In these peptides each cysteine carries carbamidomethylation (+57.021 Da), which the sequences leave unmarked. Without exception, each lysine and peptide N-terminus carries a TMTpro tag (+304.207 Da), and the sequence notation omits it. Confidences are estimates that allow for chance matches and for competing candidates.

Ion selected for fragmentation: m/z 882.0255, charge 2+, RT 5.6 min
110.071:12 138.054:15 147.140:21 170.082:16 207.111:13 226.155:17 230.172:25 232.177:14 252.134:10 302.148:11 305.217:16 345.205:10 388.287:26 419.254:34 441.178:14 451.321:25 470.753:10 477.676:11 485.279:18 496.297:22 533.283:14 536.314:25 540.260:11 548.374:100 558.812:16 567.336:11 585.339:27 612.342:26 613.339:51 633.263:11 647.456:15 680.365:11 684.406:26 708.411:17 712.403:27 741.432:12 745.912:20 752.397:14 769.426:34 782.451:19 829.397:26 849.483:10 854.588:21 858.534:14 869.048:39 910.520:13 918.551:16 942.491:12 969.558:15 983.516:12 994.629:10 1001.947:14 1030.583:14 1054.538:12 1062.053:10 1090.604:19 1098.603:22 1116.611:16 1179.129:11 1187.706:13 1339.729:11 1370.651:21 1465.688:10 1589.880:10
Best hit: NGHVGISFVPK
Confidence in the match: high
Mods: only the fixed ones | Molecular formula: C69[13C]14H133N17[15N]4O20 | Theoretical neutral mass: 1762.0387 Da | Mass error: -1.3 ppm | Intensity explained: 37% | Protein's organism: Homo sapiens | Measured neutral mass: 1762.036 Da | Stretches of unproven order: G2-H3, I6-S7
Identified fragments:
y1	451.321
y2	548.374
y6	994.629
b1	419.254
b3	613.339
b4	712.403
b5	769.426
b7	969.558
b7²⁺	485.279
b8	1116.611
b8²⁺	558.812
b5-NH3	752.397
b8-H2O	1098.603
a3	585.339
a5	741.432
imm H	110.071
whole tag	305.217

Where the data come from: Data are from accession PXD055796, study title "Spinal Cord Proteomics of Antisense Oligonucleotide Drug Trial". The sample material stems from Homo sapiens. Urea lysis, LysC/trypsin digestion, HLB desalting, TMT labelling with a pooled internal standard per batch, high-pH reversed-phase offline fractionation, nano C18 180-min gradient, data-dependent HCD MS/MS on Orbitrap Astral. Recorded for this sample: run type: fraction series; material: spinal cord tissue; extract: high-pH reversed-phase peptide fraction; fraction: 23. The protein sample was treated with trypsin for digestion. The spectra come from Orbitrap Astral, and fragmentation was by HCD.